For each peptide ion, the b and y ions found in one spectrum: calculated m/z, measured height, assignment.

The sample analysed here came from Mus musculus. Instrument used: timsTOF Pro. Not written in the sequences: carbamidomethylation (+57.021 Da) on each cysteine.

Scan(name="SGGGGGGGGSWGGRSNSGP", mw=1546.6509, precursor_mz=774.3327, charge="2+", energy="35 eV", mz=[316.125,373.147,374.167,430.168,461.199,487.190,544.211,617.300,631.243,674.322,731.343,817.322,874.344,917.422,1004.454,1061.476,1087.466], rel=[0.47,0.70,0.31,0.38,0.32,0.56,0.29,0.17,0.53,0.37,1.00,0.63,0.17,0.83,0.38,0.17,0.27], label=["b5+","b6+","y4+","b7+","y5+","b8+","b9+","y6+","b10+","y7+","y8+","b11+","b12+","y9+","y10+","y11+","b14+"])

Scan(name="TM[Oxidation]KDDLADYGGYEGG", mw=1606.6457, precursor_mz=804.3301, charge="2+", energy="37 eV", mz=[425.167,482.188,539.210,607.239,702.273,720.323,791.360,817.300,888.337,906.387,1069.451], rel=[0.60,0.18,0.65,0.45,0.56,0.49,0.81,1.00,0.45,0.59,0.20], label=["y4+","y5+","y6+","b5+","y7+","b6+","b7+","y8+","y9+","b8+","b9+"])

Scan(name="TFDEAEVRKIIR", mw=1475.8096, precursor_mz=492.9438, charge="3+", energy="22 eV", mz=[364.150,392.779,457.301,492.819,493.193,557.341,614.854,688.388,1076.537], rel=[0.14,0.28,0.35,0.23,0.21,0.40,1.00,0.40,0.12], label=["b3+","y6++","y7++","y8++","b4+","y9++","y10++","y11++","b9+"])